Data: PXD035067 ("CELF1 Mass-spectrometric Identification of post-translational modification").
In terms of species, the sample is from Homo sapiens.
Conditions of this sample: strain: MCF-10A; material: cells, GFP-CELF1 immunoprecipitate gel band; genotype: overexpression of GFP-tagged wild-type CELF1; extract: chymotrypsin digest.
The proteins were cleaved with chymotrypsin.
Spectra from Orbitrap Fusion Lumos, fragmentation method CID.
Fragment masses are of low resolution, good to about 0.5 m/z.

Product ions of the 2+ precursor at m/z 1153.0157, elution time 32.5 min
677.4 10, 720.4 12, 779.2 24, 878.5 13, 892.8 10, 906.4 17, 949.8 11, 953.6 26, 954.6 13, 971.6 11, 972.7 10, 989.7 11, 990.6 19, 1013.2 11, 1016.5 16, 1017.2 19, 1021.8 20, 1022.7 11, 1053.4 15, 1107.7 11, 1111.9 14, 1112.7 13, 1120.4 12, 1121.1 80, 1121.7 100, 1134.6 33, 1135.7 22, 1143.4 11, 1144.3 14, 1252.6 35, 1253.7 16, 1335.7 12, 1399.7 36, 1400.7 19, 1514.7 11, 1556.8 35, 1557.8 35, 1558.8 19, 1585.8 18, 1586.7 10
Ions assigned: 677.4 [y6+], 720.4 [b7+], 878.5 [y16++ or a9+], 906.4 [b9+], 953.6 [y8+], 954.6 [y8+ M+1], 1016.5 [y18++], 1053.4 [b10+], 1144.3 [parent-H2O++], 1252.6 [y11+], 1253.7 [y11+ M+1], 1399.7 [y12+], 1400.7 [y12+ M+1], 1514.7 [y13+], 1585.8 [y14+], 1586.7 [y14+ M+1]
Best hit: ASDFEGIADM(+15.99)PSDFEKGTKPF
ID confidence: 90%
Modifications: oxidation on M10
Mass error: -3.8 ppm
Explained intensity: 34%
Cleavages seen: 7 of 20
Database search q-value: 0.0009
Species: Homo sapiens